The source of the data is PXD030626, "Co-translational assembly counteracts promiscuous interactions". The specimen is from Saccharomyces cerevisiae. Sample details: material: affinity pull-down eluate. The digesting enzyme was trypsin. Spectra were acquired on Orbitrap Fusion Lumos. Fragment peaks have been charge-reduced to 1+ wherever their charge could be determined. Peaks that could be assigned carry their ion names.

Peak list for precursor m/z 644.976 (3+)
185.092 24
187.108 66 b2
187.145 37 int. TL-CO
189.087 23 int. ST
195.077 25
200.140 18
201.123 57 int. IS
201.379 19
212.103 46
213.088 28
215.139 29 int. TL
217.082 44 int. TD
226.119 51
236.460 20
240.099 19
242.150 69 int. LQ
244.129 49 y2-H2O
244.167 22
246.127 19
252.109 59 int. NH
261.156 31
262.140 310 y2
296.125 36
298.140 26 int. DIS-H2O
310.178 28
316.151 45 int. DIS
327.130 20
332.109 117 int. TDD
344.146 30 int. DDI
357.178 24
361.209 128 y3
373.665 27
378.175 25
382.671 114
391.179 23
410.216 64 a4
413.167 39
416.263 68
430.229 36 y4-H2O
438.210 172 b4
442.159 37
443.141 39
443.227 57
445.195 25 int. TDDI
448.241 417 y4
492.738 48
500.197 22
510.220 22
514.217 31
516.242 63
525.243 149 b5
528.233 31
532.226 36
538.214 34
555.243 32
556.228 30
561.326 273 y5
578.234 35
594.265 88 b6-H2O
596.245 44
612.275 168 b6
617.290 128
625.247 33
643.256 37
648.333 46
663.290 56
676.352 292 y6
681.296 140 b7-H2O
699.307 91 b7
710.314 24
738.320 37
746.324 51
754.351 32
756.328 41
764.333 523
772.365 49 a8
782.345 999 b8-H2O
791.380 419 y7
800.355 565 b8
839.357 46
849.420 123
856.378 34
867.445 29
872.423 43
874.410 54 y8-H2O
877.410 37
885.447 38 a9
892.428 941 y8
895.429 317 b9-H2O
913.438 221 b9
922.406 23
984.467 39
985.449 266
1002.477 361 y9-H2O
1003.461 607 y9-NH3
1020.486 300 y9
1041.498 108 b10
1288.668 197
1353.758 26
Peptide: SVNHSSSTLQTDDISVDK, confident, 99%
Calculated monoisotopic mass: 1931.9072 Da
Matched intensity: 72%
Backbone bonds with an ion: 14 of 17
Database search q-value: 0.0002
Protein match: Actin cytoskeleton-regulatory complex protein PAN1 (PAN1, P32521)